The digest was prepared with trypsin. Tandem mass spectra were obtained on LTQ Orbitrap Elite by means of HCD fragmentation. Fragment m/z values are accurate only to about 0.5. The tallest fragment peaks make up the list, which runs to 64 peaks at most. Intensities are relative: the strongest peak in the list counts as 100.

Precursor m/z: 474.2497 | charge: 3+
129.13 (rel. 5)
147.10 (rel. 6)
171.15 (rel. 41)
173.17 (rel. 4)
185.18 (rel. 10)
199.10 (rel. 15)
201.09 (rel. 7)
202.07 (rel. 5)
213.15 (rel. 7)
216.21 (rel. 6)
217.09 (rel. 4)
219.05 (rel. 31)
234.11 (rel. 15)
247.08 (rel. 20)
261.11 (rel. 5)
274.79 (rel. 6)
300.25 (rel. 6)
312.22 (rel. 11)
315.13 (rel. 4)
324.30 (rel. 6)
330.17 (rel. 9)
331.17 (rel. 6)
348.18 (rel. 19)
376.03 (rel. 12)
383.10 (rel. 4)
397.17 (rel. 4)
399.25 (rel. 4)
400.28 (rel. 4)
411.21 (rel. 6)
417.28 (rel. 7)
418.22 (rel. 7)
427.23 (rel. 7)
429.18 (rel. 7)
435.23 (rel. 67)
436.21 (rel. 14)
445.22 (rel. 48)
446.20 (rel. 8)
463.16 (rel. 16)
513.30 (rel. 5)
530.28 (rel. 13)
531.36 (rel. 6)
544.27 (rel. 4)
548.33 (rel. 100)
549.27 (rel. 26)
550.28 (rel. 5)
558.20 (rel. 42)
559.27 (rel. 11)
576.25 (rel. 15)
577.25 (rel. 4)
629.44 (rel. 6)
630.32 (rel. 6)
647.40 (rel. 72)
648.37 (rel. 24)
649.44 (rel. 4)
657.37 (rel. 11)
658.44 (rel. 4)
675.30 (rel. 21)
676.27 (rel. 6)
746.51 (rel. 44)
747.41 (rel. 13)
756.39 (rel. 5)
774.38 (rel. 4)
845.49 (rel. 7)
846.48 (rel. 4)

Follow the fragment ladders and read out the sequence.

The precursor is at m/z 474.2497, its charge is 3+, and its neutral mass is 1419.727 Da.

y ladder, starting at 19.018 for water plus a proton, read from the C-terminus:
y1 147.10: +128.08 = K/Q
y2 234.11: +87.01 = S
y3 348.18: +114.07 = N
y4 435.23: +87.05 = S
y5 548.33: +113.10 = L/I
y6 647.40: +99.07 = V
y7 746.51: +99.11 = V
y8 845.49: +98.98 = V
Taking the last y ion from MH+ leaves 575.24 = a gap of unknown composition

b series from the N-terminal end, starting value H+ (1.007):
b2 247.08: +246.07 = a gap that may be D + M, or F + V, or M(+15.99) + V (this step gives no order)
b3 376.03: +128.95 = E
b4 463.16: +87.13 = S
b5 576.25: +113.09 = L/I
b6 675.30: +99.05 = V
b7 774.38: +99.08 = V

The steps fix [246.07 Da]ESLVVVLSNS(K/Q), where a mass stands for residues that they leave open. L stands for leucine or isoleucine, which have the same mass.

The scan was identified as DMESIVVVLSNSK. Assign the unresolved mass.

246.07: DM, 246.067 by calculation
Calculated mass 1419.728 Da; observed 1419.727 Da.

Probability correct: 0.99
Peak assignments: [(147.10, "y(1)"), (234.11, "y(2)"), (348.18, "y(3)"), (435.23, "y(4)"), (548.33, "y(5)"), (647.40, "y(6)"), (324.30, "y(6)++"), (746.51, "y(7)"), (845.49, "y(8)"), (247.08, "b(2)"), (376.03, "b(3)"), (463.16, "b(4)"), (576.25, "b(5)"), (675.30, "b(6)"), (774.38, "b(7)"), (129.13, "y(1)-H2O"), (216.21, "y(2)-H2O"), (330.17, "y(3)-H2O"), (417.28, "y(4)-H2O"), (418.22, "y(4)-NH3"), (530.28, "y(5)-H2O"), (630.32, "y(6)-NH3"), (445.22, "b(4)-H2O"), (558.20, "b(5)-H2O"), (657.37, "b(6)-H2O"), (756.39, "b(7)-H2O"), (219.05, "a(2)"), (436.21, "y(4) M+1"), (446.20, "b(4)-H2O M+1"), (549.27, "y(5) M+1"), (559.27, "b(5)-H2O M+1"), (577.25, "b(5) M+1"), (648.37, "y(6) M+1"), (658.44, "b(6)-H2O M+1"), (676.27, "b(6) M+1"), (747.41, "y(7) M+1"), (846.48, "y(8) M+1")]